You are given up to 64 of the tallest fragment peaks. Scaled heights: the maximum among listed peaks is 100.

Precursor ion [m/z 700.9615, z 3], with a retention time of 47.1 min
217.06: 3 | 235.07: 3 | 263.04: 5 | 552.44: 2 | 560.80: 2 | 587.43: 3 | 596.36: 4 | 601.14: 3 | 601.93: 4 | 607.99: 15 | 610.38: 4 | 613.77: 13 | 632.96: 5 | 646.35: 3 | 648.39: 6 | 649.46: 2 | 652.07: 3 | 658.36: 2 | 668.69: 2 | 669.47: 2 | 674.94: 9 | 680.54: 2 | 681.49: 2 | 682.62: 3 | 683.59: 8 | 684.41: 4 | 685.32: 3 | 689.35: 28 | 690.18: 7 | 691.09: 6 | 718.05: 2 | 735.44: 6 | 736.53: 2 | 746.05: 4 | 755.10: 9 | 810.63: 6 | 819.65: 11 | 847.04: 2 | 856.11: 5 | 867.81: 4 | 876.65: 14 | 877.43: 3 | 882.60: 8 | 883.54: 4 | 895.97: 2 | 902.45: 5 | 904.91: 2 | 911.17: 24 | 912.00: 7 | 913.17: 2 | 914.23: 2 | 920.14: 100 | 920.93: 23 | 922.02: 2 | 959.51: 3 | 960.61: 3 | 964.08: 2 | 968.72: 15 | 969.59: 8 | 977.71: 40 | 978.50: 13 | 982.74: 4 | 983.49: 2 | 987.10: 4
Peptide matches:
- FDSNEEDSASVFSPSFGLK, carrying a calcium ion in place of two protons (+37.947 Da) at an undetermined site (90%)
Taxon: Homo sapiens; Measured neutral mass: 2099.863 Da
Fragment annotation: a2 = 235.07; b2 = 263.04; y12++ = 613.77; y6 = 648.39; y6 iso1 = 649.46; b12-H2O++ = 674.94; y7 = 735.44; y7 iso1 = 736.53; y14++ = 755.10; y15++ or b15++ = 819.65; y16++ = 876.65; y8 = 882.60; y8 iso1 = 883.54; y17-H2O++ = 911.17; y17++ = 920.14; y18++ = 977.71

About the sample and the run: Sample species: Homo sapiens. The study asks how ERK1 and ERK2 regulate TOP2B during immediate early gene transcription. Recombinant deubiquitinated human TOP2B purified from HEK293 cells was phosphorylated in vitro by ERK1 or ERK2 forms, or given kinase storage buffer only, and the TOP2B gel band was analysed to map phosphorylation sites. Sample conditions: strain: HEK293 (protein source); material: recombinant deubiquitinated TOP2B protein, gel band; method: nano C18 LC-MS/MS, LTQ-Orbitrap Velos Pro, CID top-10. Proteins were digested with trypsin. Fragmentation was done with CID. Fragments were measured at unit resolution, so match them within 0.5 m/z.